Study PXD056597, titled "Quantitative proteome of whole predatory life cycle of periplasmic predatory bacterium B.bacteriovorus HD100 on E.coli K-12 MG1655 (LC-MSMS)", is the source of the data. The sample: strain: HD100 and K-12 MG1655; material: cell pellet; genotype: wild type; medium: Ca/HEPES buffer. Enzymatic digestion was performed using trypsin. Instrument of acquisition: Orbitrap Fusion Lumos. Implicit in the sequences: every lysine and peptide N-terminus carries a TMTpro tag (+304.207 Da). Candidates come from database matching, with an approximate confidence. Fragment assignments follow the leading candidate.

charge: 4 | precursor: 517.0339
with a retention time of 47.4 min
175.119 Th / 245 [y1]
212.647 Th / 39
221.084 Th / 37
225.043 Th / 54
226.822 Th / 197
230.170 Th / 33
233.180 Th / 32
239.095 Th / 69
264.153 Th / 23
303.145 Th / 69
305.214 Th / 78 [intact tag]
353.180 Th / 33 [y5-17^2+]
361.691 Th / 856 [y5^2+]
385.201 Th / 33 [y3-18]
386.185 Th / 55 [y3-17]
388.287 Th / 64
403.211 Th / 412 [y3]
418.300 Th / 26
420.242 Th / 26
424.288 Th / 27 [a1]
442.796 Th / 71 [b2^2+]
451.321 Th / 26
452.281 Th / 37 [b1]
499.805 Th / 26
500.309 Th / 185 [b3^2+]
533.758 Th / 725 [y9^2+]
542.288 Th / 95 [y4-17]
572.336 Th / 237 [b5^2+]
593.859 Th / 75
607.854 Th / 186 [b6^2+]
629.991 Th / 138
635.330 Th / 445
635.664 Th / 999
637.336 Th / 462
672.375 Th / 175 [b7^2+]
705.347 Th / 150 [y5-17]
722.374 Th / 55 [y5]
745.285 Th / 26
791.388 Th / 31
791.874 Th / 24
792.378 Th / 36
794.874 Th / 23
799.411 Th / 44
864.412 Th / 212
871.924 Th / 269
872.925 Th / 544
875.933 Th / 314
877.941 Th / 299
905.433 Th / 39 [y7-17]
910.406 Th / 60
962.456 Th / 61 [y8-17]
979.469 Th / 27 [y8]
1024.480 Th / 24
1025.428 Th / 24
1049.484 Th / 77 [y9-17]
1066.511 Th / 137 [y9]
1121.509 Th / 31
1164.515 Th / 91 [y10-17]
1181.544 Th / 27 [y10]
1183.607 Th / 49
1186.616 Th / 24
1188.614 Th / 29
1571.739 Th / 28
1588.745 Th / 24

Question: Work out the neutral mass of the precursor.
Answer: 2064.106 Da; that is (m/z − 1.00728) times 4.

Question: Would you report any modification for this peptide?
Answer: No modification to report.

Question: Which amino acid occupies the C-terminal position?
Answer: That is arginine (R).

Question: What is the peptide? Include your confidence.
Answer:
- FKDSGAEYRPMR, 0.99

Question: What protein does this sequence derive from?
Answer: Signal peptide peptidase (sppA, Q6MP04), residues 167 to 178.

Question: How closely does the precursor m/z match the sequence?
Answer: -0.3 ppm, based on a calculated m/z of 517.0341.

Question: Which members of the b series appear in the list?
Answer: b1, b2, b3, b5, b6 and b7.

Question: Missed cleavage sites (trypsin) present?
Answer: 1, located after K2.